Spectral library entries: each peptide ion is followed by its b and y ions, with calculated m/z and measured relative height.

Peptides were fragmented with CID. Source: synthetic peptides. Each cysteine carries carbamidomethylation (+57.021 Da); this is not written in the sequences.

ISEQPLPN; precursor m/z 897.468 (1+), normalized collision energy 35
[440.250,44] [y4] | [458.225,6] [b4] | [555.277,9] [b5] | [568.309,4] [y5] | [668.361,100] [b6] | [697.352,2] [y6]
[765.414,5] [b7]

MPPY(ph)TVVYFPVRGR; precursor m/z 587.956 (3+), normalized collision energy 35
[229.101,3] [b2] | [447.751,3] [y7(2+)] | [597.343,5] [y10(2+)] | [718.858,13] [y11(2+)] | [731.431,5] [y6] | [767.384,100] [y12(2+)]
[815.911,39] [y13(2+)] | [894.494,3] [y7]

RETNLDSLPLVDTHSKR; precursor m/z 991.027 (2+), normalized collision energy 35
[501.242,2] [b4] | [527.305,2] [y4] | [614.326,3] [b5] | [628.353,82] [y5] | [729.353,100] [b6] | [743.379,5] [y6]
[797.931,1] [y14(2+)] | [816.385,4] [b7] | [839.923,2] [b15(2+)] | [842.448,2] [y7] | [903.971,5] [b16(2+)] | [912.976,7] [y16(2+)]
[929.469,10] [b8] | [955.532,2] [y8] | [1052.585,13] [y9] | [1139.605,2] [b10] | [1165.669,4] [y10] | [1238.674,5] [b11]
[1252.701,95] [y11] | [1353.701,92] [b12] | [1367.728,4] [y12] | [1454.749,3] [b13] | [1480.812,2] [y13] | [1591.807,2] [b14]
[1678.839,1] [b15] | [1695.902,3] [y15] | [1806.934,21] [b16] | [1824.945,2] [y16]

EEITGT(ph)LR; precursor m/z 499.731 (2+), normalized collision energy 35
[175.119,15] [y1] | [259.092,11] [b2] | [288.203,20] [y2] | [314.147,3] [y5(2+)] | [370.689,39] [y6(2+)] | [372.177,9] [b3]
[435.210,3] [y7(2+)] | [469.217,19] [y3] | [473.224,10] [b4] | [526.238,97] [y4] | [530.246,2] [b5] | [627.286,100] [y5]
[711.260,3] [b6] | [740.370,19] [y6] | [824.344,2] [b7] | [869.413,2] [y7]

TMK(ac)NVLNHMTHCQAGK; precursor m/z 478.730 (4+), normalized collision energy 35
[233.095,4] [b2] | [282.134,1] [y5(2+)] | [350.663,1] [y6(2+)] | [357.160,2] [y9(3+)] | [395.175,2] [y10(3+)] | [401.187,2] [y7(2+)]
[403.230,3] [y4] | [432.869,4] [y11(3+)] | [450.553,3] [b11(3+)] | [465.892,2] [y12(3+)] | [466.707,4] [y8(2+)] | [503.906,7] [y13(3+)]
[517.244,1] [b4] | [535.237,5] [y9(2+)] | [546.583,2] [b13(3+)] | [560.608,100] [y14(3+)] | [563.261,3] [y5] | [589.269,3] [b15(3+)]
[592.258,14] [y10(2+)] | [604.289,19] [y15(3+)] | [616.312,5] [b5] | [648.800,8] [y11(2+)] | [698.335,4] [y12(2+)] | [700.320,1] [y6]
[755.356,1] [y13(2+)]

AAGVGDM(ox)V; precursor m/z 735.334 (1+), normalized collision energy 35
[265.122,7] [y2] | [299.171,2] [b4] | [356.193,2] [b5] | [380.149,5] [y3] | [437.170,22] [y4] | [471.220,14] [b6]
[536.238,29] [y5] | [593.260,100] [y6] | [618.255,41] [b7] | [664.297,6] [y7]

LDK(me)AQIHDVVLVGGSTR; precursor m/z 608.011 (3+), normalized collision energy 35
[276.167,2] [y2] | [285.666,1] [b5(2+)] | [363.199,3] [y3] | [410.737,11] [b7(2+)] | [420.220,15] [y4] | [442.266,3] [b4]
[468.251,66] [b8(2+)] | [477.242,64] [y5] | [501.783,2] [y10(2+)] | [517.785,86] [b9(2+)] | [567.319,100] [b10(2+)] | [570.325,12] [b5]
[576.310,56] [y6] | [623.861,68] [b11(2+)] | [626.854,2] [y12(2+)] | [673.396,59] [b12(2+)] | [683.409,11] [b6] | [689.394,43] [y7]
[701.906,14] [b13(2+)] | [726.402,3] [y14(2+)] | [730.417,4] [b14(2+)] | [773.933,4] [b15(2+)] | [788.462,32] [y8] | [797.457,5] [y15(2+)]
[820.468,3] [b7] | [824.457,1] [b16(2+)] | [854.971,2] [y16(2+)] | [887.531,11] [y9] | [935.495,2] [b8] | [1002.558,9] [y10]
[1034.563,2] [b9] | [1133.631,1] [b10]

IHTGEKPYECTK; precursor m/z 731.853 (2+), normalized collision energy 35
[248.160,2] [y2] | [251.150,35] [b2] | [352.198,10] [b3] | [408.191,11] [y3] | [409.219,2] [b4] | [527.747,2] [y8(2+)]
[537.234,6] [y4] | [538.262,18] [b5] | [556.258,1] [y9(2+)] | [606.782,36] [y10(2+)] | [608.277,3] [b10(2+)] | [658.801,11] [b11(2+)]
[666.357,47] [b6] | [675.311,67] [y11(2+)] | [763.410,2] [b7] | [797.350,65] [y6] | [925.445,26] [y7] | [926.473,14] [b8]
[1054.487,5] [y8] | [1055.516,17] [b9] | [1111.509,51] [y9] | [1212.557,100] [y10] | [1215.546,9] [b10] | [1316.594,4] [b11]